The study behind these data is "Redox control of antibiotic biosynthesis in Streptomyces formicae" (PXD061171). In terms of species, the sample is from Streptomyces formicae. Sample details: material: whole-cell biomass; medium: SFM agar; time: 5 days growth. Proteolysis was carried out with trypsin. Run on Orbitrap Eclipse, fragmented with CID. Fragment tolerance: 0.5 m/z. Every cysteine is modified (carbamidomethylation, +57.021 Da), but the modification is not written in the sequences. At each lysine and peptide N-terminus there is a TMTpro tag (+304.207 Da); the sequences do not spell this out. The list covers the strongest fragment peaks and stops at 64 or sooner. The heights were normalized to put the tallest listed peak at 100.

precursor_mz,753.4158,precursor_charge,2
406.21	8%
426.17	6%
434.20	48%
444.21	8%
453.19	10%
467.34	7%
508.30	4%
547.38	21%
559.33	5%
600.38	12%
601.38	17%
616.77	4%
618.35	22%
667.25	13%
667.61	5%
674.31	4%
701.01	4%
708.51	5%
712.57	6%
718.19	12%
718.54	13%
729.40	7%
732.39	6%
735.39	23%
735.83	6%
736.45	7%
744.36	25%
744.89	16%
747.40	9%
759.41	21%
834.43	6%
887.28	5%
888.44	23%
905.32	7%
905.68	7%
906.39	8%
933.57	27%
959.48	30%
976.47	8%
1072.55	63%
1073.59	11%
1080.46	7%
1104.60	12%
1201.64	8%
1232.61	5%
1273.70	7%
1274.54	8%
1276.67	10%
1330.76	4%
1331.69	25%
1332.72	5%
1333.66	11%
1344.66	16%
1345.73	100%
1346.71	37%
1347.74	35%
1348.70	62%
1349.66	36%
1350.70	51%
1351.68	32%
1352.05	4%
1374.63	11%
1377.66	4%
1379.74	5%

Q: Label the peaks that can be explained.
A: 1072.55 y10, 434.20 b1, 959.48 y9, 744.36 precursor-H2O^2, 1331.69 b10, 888.44 y8, 618.35 b3, 759.41 y7, 547.38 b2, 601.38 y5, 600.38 b3-H2O, 1104.60 b8, 1073.59 y10 isotope, 747.40 b4, 976.47 b7, 406.21 a1, 729.40 b4-H2O, 834.43 b5, 1332.72 b10 isotope, 1232.61 b9

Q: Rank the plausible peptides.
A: ELAESAAQQVR (confidence 0.99)

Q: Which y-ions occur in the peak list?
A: y5, y7, y8, y9 and y10.

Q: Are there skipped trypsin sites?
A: No missed sites.